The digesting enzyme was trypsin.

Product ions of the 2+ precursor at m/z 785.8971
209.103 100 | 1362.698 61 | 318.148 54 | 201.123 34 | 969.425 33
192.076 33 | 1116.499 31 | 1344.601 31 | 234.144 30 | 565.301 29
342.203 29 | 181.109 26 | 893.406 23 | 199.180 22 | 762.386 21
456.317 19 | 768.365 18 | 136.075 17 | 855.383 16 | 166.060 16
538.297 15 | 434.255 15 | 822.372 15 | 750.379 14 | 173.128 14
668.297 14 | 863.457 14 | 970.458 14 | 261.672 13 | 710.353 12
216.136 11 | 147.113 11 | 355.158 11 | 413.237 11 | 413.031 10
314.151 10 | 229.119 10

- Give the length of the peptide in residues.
  It has 13 residues.

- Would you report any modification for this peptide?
  Nope.

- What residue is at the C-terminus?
  Arginine (R)

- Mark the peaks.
  y4 = 538.297 | y7 +SDD = 855.383 | y8 +N = 969.425 | y9 +F = 1116.499 | y11 +DI = 1344.601 | b3 +LID = 342.203 | a2 = 199.180 | imm. Y = 136.075

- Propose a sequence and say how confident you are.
  LIDIFNSDDYSLR
Confidence: 90%